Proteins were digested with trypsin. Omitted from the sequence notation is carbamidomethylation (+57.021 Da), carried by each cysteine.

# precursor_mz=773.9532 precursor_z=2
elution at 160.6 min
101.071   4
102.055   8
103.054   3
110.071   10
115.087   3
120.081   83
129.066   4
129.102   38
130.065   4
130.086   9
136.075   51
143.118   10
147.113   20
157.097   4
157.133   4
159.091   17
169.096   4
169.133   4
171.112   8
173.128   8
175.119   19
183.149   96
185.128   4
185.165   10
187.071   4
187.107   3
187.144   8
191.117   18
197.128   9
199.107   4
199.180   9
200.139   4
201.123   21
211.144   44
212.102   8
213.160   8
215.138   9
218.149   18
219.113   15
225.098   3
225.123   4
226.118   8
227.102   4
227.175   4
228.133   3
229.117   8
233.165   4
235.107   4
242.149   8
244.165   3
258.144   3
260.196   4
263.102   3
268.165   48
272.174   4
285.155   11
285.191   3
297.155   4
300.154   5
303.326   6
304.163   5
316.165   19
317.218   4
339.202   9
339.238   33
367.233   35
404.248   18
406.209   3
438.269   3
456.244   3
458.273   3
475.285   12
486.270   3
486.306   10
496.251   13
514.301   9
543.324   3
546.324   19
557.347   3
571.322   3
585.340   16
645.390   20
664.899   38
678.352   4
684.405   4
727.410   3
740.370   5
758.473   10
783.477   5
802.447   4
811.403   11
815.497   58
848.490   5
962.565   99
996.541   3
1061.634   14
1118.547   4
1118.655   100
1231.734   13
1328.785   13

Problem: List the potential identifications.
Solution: FAPIGVFGLVAASVAK
Estimated confidence: 0.99

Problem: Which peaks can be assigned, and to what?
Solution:
y12+	1118.655
y10+	962.565
internal PI-CO	183.149
Imm-F	120.081
y9+	815.497
internal PIG	268.165
internal PI	211.144
y1-H2O+	129.102
y14++	664.899
internal PIGV	367.233
y2-NH3+	201.123
y7+	645.390
y1+	147.113
b3+	316.165
y6+	546.324
y2+	218.149
a2+	191.117
y4+	404.248
b6+	585.340
b2+	219.113
y11+	1061.634
y14+	1328.785
y13+	1231.734
y5+	475.285
internal LV-CO	185.165
y8+	758.473
internal IG-CO	143.118
internal PIGVF	514.301
y1-NH3+	130.086
internal APIG	339.202
internal IG	171.112
internal VAA	242.149
internal LV	213.160
internal GVF	304.163
internal AP	169.096
y2-H2O+	200.139
y3+	317.218
internal GV	157.097
internal SV	187.107
a5+	458.273
internal PIGVFG	571.322
a6+	557.347
internal ASV	258.144
b5+	486.270

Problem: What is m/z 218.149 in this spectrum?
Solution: Ion: y2+. m/z: 218.149. Corresponds to the last 2 residues (AK), charge 1+.

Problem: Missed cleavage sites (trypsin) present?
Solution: None were missed.